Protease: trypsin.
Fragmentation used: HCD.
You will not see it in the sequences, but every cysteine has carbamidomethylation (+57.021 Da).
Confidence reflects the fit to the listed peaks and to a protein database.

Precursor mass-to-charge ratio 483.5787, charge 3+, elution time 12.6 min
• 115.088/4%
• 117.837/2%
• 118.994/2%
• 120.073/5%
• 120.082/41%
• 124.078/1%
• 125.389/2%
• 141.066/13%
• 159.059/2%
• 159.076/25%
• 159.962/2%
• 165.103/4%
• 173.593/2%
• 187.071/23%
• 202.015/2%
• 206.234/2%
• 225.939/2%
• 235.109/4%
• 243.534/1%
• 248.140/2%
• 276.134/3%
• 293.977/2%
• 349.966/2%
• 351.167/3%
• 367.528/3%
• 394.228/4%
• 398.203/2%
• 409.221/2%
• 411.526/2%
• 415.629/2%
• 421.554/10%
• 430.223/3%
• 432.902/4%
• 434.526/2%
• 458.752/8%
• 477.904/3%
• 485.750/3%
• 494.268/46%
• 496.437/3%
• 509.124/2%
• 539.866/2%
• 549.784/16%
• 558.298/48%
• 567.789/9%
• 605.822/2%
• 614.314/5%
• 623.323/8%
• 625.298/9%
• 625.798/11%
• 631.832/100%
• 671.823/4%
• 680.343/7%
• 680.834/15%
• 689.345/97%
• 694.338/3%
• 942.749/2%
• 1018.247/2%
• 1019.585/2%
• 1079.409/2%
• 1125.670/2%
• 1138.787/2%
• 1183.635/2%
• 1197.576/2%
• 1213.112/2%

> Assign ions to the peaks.
y10++ 631.832; y11++ 689.345; y9++ 558.298; y8++ 494.268; Imm-F 120.082; a2 159.076; b2 187.071; y9-NH3++ 549.784; y11-NH3++ 680.834; y10+++ 421.554; y10-NH3++ 623.323; y7++ 458.752; y11-H2O++ 680.343; y6++ 394.228; precursor-NH3+++ 477.904; internal FQ 276.134; internal FQ-CO 248.140

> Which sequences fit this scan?
1. ADFQAERQAREK | 0.99